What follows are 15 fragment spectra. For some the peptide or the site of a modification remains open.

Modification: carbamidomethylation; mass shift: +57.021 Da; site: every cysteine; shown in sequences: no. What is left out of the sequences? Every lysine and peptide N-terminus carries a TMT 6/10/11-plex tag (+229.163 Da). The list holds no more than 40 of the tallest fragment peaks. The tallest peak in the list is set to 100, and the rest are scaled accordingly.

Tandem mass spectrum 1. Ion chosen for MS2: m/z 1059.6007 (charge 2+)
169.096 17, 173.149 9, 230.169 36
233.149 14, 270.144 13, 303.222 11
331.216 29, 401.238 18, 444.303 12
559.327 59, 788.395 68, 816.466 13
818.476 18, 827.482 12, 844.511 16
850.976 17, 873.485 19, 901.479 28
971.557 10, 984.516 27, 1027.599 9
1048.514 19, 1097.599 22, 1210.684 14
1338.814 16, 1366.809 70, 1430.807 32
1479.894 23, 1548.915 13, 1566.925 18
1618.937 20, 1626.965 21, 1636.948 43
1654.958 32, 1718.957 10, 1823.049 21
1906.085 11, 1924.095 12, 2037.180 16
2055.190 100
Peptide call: no confident match

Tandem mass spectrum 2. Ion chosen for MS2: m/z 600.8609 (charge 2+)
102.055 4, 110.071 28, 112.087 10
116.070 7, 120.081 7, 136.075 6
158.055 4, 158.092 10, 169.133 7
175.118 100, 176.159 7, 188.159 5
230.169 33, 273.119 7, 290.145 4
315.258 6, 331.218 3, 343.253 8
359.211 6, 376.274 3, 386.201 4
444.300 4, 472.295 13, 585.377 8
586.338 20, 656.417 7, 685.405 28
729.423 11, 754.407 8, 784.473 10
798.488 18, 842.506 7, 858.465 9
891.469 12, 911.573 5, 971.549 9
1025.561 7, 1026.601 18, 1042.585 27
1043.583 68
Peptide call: LENVLLDR (prob. 95%)
Modified residues: only the fixed ones
Elemental formula: C50[13C]4H94N13[15N]O16
Source protein: Protein kinase domain-containing protein (NEMVEDRAFT_v1g96056, A7RWP7)
Assignments: 175.118 = y1, 290.145 = y2, 729.423 = y6, 858.465 = y7, 343.253 = b1, 472.295 = b2, 586.338 = b3, 685.405 = b4, 798.488 = b5, 911.573 = b6, 1026.601 = b7, 158.092 = y1-NH3, 273.119 = y2-NH3, 386.201 = y3-NH3, 315.258 = a1, 444.300 = a2, 102.055 = immonium E, 112.087 = immonium R-NH3, 230.169 = whole tag

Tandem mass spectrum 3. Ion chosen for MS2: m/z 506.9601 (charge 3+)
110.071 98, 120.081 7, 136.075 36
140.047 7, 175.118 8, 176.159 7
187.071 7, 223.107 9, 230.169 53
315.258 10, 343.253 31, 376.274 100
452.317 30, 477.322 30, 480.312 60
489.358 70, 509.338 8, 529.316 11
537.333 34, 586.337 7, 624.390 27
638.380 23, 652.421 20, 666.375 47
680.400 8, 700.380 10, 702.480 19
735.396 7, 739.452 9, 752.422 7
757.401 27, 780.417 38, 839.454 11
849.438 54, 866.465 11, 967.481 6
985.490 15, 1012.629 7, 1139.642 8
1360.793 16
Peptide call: LHGENSYIK (prob. 99%)
Modified residues: only the fixed ones
Elemental formula: C63[13C]8H113N15[15N]2O19
Source protein: MRH domain-containing protein (NEMVEDRAFT_v1g200061, A7RPB2)
Assignments: 376.274 = y1, 489.358 = y2, 652.421 = y3, 739.452 = y4, 343.253 = b1, 480.312 = b2, 537.333 = b3, 666.375 = b4, 780.417 = b5, 849.438 = b6-H2O, 315.258 = a1, 452.317 = a2, 509.338 = a3, 638.380 = a4, 752.422 = a5, 187.071 = GE internal, 110.071 = immonium H, 136.075 = immonium Y, 230.169 = whole tag

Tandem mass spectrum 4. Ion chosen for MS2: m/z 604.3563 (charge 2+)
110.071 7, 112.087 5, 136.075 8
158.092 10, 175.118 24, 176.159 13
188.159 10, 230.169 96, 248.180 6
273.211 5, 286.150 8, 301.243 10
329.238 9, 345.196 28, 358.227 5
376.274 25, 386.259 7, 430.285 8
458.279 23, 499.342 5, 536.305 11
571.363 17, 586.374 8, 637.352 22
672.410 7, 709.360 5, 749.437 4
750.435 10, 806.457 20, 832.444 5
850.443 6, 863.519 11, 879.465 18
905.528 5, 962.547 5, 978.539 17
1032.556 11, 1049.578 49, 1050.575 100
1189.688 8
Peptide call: VGLSYGVGAR (prob. 98%)
Modified residues: only the fixed ones
Elemental formula: C51[13C]4H91N14[15N]O15
Source protein: Sushi domain-containing protein (NEMVEDRAFT_v1g20002, A7SIF8)
Assignments: 175.118 = y1, 709.360 = y7, 879.465 = y9, 329.238 = b1, 386.259 = b2, 499.342 = b3, 586.374 = b4, 749.437 = b5, 806.457 = b6, 905.528 = b7, 962.547 = b8, 158.092 = y1-NH3, 286.150 = y3-NH3, 301.243 = a1, 112.087 = immonium R-NH3, 136.075 = immonium Y, 230.169 = whole tag

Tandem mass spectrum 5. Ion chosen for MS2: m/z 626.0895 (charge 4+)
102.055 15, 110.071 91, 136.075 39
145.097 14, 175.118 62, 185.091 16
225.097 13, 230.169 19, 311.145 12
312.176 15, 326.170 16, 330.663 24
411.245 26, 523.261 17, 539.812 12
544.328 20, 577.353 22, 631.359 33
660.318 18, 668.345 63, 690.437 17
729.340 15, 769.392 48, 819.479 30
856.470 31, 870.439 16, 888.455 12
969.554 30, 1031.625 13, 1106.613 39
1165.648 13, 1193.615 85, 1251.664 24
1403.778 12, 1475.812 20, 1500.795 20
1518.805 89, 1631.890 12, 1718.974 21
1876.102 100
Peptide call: SLNSPQLHSPLDLTTAGEVHR (prob. 99%)
Modified residues: only the fixed ones
Elemental formula: C105[13C]4H178N31[15N]O35
Source protein: RING finger protein unkempt (NEMVEDRAFT_v1g84932, A7RKQ0)
Assignments: 175.118 = y1, 312.176 = y2, 411.245 = y3, 668.345 = y6, 769.392 = y7, 870.439 = y8, 544.328 = b3, 631.359 = b4, 856.470 = b6, 969.554 = b7, 1106.613 = b8, 1403.778 = b11, 1518.805 = b12, 1631.890 = b13, 523.261 = y4-NH3, 1193.615 = y11-H2O, 1500.795 = b12-H2O, 185.091 = SP internal, 225.097 = HS internal, 326.170 = PLD internal, 102.055 = immonium E, 110.071 = immonium H, 230.169 = whole tag

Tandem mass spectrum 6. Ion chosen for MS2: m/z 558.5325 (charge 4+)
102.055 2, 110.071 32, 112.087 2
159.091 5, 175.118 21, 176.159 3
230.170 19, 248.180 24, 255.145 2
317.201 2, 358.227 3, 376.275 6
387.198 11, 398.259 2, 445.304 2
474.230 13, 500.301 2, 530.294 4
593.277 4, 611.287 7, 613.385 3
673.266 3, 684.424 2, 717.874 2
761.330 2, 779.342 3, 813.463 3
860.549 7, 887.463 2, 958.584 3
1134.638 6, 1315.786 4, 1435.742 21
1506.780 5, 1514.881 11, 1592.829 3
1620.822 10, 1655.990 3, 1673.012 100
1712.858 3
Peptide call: unassigned

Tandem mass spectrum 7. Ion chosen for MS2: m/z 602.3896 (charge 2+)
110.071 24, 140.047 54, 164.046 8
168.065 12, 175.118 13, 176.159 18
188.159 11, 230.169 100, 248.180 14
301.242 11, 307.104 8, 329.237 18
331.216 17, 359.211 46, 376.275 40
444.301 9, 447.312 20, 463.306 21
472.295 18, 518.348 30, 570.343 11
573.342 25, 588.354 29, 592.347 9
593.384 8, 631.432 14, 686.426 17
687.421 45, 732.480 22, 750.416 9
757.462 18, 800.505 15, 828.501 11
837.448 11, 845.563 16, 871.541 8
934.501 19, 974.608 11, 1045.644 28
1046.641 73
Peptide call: EITIAAK (prob. 95%)
Modified residues: only the fixed ones
Elemental formula: C49[13C]8H100N10[15N]2O15
Source protein: Outer dense fiber protein 3 (NEMVEDRAFT_v1g245981, A7SL54)
Assignments: 376.275 = y1, 447.312 = y2, 518.348 = y3, 631.432 = y4, 732.480 = y5, 845.563 = y6, 359.211 = b1, 472.295 = b2, 573.342 = b3, 686.426 = b4, 757.462 = b5, 828.501 = b6, 331.216 = a1, 444.301 = a2, 800.505 = a6, 593.384 = parent-H2O²⁺, 230.169 = whole tag

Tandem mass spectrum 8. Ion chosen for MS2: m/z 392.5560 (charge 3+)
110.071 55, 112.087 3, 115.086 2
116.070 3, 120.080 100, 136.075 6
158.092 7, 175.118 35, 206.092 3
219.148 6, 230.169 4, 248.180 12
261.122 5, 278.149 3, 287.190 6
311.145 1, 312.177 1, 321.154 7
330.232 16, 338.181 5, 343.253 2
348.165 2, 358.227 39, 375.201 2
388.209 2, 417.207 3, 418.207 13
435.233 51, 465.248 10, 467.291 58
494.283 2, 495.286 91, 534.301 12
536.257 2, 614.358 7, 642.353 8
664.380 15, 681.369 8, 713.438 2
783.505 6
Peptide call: GAHFVPYR (prob. 98%)
Modified residues: only the fixed ones
Elemental formula: C53[13C]4H83N14[15N]O12
Source protein: Kinesin motor domain-containing protein (NEMVEDRAFT_v1g168976, A7SCK0)
Assignments: 175.118 = y1, 338.181 = y2, 435.233 = y3, 534.301 = y4, 681.369 = y5, 287.190 = b1, 358.227 = b2, 495.286 = b3, 642.353 = b4, 158.092 = y1-NH3, 321.154 = y2-NH3, 418.207 = y3-NH3, 330.232 = a2, 467.291 = a3, 614.358 = a4, 261.122 = PY internal, 110.071 = immonium H, 112.087 = immonium R-NH3, 120.080 = immonium F, 136.075 = immonium Y, 230.169 = whole tag

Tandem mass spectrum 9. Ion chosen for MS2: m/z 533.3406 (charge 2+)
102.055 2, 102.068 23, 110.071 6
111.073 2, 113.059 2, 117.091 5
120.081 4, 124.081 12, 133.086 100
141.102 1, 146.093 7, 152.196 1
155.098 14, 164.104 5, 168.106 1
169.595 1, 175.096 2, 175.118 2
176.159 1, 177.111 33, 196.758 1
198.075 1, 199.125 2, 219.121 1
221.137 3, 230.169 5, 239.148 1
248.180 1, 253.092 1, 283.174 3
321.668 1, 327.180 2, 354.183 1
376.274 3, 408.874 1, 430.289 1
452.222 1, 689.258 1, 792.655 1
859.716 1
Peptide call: none found

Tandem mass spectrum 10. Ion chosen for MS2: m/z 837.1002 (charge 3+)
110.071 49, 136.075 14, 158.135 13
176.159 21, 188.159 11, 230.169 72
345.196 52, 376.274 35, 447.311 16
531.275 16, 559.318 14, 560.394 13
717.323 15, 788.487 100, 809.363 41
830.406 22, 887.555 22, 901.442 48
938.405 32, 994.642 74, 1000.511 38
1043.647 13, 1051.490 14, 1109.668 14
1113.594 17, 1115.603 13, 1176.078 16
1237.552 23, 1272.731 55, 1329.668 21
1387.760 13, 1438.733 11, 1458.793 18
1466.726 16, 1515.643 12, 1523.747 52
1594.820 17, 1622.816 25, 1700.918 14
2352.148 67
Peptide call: no confident match

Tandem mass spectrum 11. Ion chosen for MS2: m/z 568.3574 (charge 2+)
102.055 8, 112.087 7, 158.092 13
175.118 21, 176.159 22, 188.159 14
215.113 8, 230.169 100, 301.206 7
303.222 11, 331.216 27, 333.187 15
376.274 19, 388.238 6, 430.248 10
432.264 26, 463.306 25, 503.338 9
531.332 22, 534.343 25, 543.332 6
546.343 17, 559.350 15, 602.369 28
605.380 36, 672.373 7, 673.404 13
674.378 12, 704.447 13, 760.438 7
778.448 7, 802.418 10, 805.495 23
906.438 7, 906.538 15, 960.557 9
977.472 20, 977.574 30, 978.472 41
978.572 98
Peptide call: TTVAASK (prob. 95%)
Modified residues: only the fixed ones
Elemental formula: C44[13C]8H92N10[15N]2O15
Source protein: MMS19 nucleotide excision repair protein (NEMVEDRAFT_v1g212030, A7SGP8)
Assignments: 376.274 = y1, 463.306 = y2, 534.343 = y3, 605.380 = y4, 704.447 = y5, 805.495 = y6, 331.216 = b1, 432.264 = b2, 531.332 = b3, 602.369 = b4, 673.404 = b5, 760.438 = b6, 303.222 = a1, 503.338 = a3, 559.350 = parent-H2O²⁺, 230.169 = whole tag

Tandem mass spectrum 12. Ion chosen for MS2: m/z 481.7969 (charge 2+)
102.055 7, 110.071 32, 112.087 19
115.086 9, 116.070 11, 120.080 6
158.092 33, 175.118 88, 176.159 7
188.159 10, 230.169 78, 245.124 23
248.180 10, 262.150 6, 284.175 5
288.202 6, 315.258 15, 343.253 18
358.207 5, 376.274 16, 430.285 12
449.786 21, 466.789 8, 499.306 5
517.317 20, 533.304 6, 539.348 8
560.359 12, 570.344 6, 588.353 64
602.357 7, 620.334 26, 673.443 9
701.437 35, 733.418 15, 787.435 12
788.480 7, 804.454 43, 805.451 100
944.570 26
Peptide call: LSSALSR (prob. 45%); alternatively LSSAISR (prob. 45%)
I/L variants: identical fragment masses.
Assignments for the leading candidate: 175.118 = y1, 262.150 = y2, 533.304 = y5, 620.334 = y6, 343.253 = b1, 430.285 = b2, 517.317 = b3, 588.353 = b4, 701.437 = b5, 158.092 = y1-NH3, 245.124 = y2-NH3, 358.207 = y3-NH3, 499.306 = b3-H2O, 570.344 = b4-H2O, 315.258 = a1, 560.359 = a4, 673.443 = a5, 112.087 = immonium R-NH3, 230.169 = whole tag

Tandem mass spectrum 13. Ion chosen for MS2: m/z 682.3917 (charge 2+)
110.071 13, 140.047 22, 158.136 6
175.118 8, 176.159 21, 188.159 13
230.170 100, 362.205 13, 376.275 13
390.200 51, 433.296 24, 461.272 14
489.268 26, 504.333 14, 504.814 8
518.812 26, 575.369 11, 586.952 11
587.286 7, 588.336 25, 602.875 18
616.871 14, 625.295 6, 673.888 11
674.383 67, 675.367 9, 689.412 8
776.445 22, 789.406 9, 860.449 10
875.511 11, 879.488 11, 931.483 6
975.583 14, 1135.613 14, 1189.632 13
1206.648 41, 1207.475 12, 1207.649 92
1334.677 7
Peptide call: not identified

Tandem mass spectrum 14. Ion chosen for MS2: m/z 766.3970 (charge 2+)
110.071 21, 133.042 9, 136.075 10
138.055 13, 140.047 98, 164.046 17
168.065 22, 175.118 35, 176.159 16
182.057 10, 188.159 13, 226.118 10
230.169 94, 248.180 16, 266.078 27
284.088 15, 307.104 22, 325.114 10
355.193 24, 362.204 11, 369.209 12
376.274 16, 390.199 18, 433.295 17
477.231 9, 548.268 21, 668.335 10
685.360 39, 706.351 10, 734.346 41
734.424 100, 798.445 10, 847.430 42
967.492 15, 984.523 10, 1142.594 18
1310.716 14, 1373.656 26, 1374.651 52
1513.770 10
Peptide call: CSAWIPSPQTR (prob. 95%)
Modified residues: only the fixed ones
Elemental formula: C64[13C]4H107N18[15N]O19S
Source protein: EF-hand domain-containing protein (NEMVEDRAFT_v1g218456, A7SW87)
Assignments: 175.118 = y1, 685.360 = y6, 798.445 = y7, 984.523 = y8, 1142.594 = y10, 390.199 = b1, 477.231 = b2, 548.268 = b3, 734.346 = b4, 847.430 = b5, 668.335 = y6-NH3, 967.492 = y8-NH3, 362.204 = a1, 706.351 = a4, 133.042 = immonium C(cam), 230.169 = whole tag

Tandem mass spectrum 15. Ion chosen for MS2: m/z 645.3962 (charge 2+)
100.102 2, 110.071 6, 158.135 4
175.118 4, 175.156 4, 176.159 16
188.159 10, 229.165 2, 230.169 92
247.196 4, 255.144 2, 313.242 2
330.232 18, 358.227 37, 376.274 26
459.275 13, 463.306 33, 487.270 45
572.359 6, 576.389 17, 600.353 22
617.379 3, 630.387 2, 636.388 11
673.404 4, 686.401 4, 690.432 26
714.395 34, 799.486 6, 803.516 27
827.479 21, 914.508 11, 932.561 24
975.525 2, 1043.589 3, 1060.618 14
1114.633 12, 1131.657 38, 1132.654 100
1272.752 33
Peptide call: QIENLSK (prob. 35%); alternatively QELNLSK (prob. 30%); alternatively QELNSLK (prob. 20%)
Assignments for the leading candidate: 376.274 = y1, 463.306 = y2, 576.389 = y3, 690.432 = y4, 932.561 = y6, 358.227 = b1, 600.353 = b3, 714.395 = b4, 827.479 = b5, 914.508 = b6, 673.404 = y4-NH3, 330.232 = a1, 572.359 = a3, 686.401 = a4, 799.486 = a5, 636.388 = parent-H2O²⁺, 230.169 = whole tag

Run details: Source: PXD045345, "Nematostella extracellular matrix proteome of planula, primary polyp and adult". The sample is from Nematostella vectensis. Digested with trypsin. Measured on Q Exactive.